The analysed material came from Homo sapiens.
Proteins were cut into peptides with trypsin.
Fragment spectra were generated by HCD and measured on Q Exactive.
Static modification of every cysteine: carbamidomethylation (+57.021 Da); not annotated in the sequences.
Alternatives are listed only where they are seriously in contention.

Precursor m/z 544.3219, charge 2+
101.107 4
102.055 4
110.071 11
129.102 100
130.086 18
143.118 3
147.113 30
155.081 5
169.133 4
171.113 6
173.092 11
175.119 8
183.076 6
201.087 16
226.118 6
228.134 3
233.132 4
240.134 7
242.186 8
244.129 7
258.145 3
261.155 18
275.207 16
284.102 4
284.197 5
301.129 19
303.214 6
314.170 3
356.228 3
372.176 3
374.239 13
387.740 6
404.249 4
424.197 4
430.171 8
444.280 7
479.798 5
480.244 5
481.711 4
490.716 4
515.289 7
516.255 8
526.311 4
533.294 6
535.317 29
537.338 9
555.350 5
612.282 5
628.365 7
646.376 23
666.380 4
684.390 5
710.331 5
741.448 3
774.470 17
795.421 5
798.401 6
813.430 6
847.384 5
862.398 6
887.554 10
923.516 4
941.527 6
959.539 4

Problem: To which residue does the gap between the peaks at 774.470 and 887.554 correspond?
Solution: Difference 113.084, in line with leucine or isoleucine (L/I) (residue mass 113.084).

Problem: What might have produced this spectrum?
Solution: EALKLEEKK (0.99)

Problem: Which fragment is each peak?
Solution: y1 147.11 | y2 275.21 | y3 404.25 | y4 533.29 | y5 646.38 | y6 774.47 | y6^2 387.74 | y7 887.55 | y7^2 444.28 | y8^2 479.80 | b2 201.09 | b3 314.17 | b5 555.35 | b6 684.39 | b7 813.43 | b8 941.53 | y1-H2O 129.10 | y1-NH3 130.09 | y4-H2O^2 258.15 | y5-H2O 628.37 | b2-H2O 183.08 | b5-H2O 537.34 | b6-H2O 666.38 | b7-H2O 795.42 | b8-H2O 923.52 | a1 102.06 | a2 173.09 | precursor-H2O^2 535.32 | int LK 242.19 | int LEE 372.18 | Imm-K 101.11

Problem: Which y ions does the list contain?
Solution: y1, y2, y3, y4, y5, y6, y7 and y8.

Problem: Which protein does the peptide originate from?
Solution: Complement C3 (C3, P01024), residues 1592 to 1600.

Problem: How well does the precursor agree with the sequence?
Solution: Theory gives m/z 544.3215; the error is then +0.7 ppm.

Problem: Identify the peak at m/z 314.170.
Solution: The annotation at m/z 314.170 is b3, which stands for the first 3 residues (EAL), charge 1+.